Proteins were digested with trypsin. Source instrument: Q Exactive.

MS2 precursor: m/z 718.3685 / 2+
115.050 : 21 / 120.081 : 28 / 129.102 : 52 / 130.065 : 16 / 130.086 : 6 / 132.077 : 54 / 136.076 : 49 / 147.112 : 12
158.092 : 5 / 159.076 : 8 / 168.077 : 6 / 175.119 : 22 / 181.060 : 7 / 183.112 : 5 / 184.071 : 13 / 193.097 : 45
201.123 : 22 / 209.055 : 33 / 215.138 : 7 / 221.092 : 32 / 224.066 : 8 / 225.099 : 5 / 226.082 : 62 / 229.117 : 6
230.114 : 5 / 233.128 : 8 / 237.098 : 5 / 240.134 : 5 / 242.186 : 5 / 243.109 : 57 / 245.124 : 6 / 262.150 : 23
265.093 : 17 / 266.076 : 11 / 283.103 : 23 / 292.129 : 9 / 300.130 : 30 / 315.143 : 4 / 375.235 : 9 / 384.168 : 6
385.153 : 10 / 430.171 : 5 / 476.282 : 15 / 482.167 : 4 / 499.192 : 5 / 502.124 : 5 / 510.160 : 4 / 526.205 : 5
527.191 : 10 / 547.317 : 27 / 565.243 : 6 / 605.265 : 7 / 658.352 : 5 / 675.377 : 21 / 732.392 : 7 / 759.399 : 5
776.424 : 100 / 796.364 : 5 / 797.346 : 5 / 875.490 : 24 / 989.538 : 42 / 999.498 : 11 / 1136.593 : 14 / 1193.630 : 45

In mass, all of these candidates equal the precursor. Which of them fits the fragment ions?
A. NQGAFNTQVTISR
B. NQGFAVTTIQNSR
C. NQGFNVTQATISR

C fits best. How many b and y ions match? 8 for A, 7 for B and 13 for C.

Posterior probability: 99%
Peak annotations: y7 (776.424), b2-NH3 (226.082), b2 (243.109), y11 (1193.630), y9 (989.538), b3 (300.130), imm. F (120.081), y5 (547.317), y8 (875.490), b3-NH3 (283.103), y2 (262.150), internal-VT (201.123), y1 (175.119), y6 (675.377), y4 (476.282), y10 (1136.593), y3 (375.235), internal-TI (215.138), y2-NH3 (245.124), internal-VT-H2O (183.112), y6-NH3 (658.352), b2-H2O (225.099), y7-NH3 (759.399), y1-NH3 (158.092), internal-TQ (230.114), b4-NH3 (430.171)